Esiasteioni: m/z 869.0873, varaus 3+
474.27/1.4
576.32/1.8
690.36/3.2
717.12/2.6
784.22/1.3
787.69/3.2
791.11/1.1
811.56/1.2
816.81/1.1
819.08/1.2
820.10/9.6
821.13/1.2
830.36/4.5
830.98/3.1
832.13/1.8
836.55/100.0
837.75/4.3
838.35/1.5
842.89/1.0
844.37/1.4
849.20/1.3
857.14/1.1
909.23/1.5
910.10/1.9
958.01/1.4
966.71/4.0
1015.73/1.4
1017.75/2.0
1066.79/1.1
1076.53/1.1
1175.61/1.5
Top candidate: [TMT6plex]-EDTDQEEK[TMT6plex]AS[Phospho]NEDVTK[TMT6plex], highly likely
PTMs: a TMT 6/10/11-plex tag on the N-terminus, a TMT 6/10/11-plex tag on K8, phosphorylation on S10 and a TMT 6/10/11-plex tag on K16
Molecular formula: C96[13C]12H177N23[15N]3O45P
Precursor mass error: -0.4 ppm
Matched intensity: 17%
Backbone bonds with an ion: 3 of 15
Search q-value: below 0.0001
Order not shown by the fragments: E1-D4, Q5-E6, E7-N11, E12-K16
Assignments: 820.10 -> y5; 830.36 -> y10 2+; 690.36 -> b4; 1017.75 -> y14-H3PO4 2+; 787.69 -> b10-H3PO4 2+; 966.71 -> b13-H3PO4 2+; 821.13 -> y5 isotope

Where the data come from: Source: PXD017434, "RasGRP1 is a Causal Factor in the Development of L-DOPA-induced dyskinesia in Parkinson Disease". Sample: Mus musculus. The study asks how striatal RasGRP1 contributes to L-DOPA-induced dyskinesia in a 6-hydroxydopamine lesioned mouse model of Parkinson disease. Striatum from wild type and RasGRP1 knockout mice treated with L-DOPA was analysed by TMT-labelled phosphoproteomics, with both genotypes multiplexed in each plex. The sample: material: striatum; treatment: L-DOPA; extract: phosphopeptide enrichment (Fe-NTA). The peptides come from proteins digested with trypsin. Instrument and fragmentation method: Orbitrap Fusion, CID. Fragment m/z values are accurate only to about 0.5.